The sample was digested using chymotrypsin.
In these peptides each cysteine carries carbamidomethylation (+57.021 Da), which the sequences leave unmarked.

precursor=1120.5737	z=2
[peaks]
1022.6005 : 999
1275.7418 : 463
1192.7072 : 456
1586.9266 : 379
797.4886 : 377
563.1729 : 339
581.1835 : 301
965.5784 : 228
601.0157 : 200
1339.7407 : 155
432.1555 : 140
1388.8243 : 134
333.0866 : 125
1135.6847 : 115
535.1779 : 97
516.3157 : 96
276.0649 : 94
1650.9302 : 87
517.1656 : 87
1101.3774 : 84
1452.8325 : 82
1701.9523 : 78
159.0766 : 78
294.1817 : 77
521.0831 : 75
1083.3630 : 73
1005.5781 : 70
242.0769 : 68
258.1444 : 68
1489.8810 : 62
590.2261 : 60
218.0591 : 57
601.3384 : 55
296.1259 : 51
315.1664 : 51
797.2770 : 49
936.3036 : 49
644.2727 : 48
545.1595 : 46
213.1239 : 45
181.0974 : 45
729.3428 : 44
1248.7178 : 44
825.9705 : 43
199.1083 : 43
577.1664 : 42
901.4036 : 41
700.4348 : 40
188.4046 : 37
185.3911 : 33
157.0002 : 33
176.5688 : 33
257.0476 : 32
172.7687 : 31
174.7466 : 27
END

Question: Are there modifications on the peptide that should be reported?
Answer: Yes, the peptide carries oxidation on M10.

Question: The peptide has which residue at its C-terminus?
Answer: L/I, leucine or isoleucine.

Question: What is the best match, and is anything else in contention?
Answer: SAVGCDPTIM[+15.9949]GIGPAPAIREVL
ID confidence: 99%

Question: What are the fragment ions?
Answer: y10 1022.6005 | y13-CH4SO 1275.7418 | y12 1192.7072 | y16-CH4SO 1586.9266 | y7 797.4886 | y9 965.5784 | y13 1339.7407 | internal VGCD 432.1555 | y14-CH4SO 1388.8243 | internal GCD 333.0866 | y11 1135.6847 | y4 516.3157 | internal CD 276.0649 | y16 1650.9302 | y14 1452.8325 | y17-CH4SO 1701.9523 | b2 159.0766 | y10-NH3 1005.5781 | b3 258.1444 | y15-CH4SO 1489.8810 | b6 590.2261 | internal GC 218.0591 | b4 315.1664 | internal PT-H2O 181.0974 | y16²⁺ 825.9705 | internal PT 199.1083 | b9 901.4036 | y6 700.4348

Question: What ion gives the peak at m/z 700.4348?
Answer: That peak, m/z 700.4348, is y6: the last 6 residues (AIREVL), charge 1+.

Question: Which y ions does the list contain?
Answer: y4, y6, y7, y9, y10, y11, y12, y13, y14 and y16.

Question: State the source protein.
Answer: 3-ketoacyl-CoA thiolase, mitochondrial (acaa-2, O45552), residues 281 to 302.

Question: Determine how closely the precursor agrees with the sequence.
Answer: Error -0.5 ppm vs. calculated m/z 1120.5743.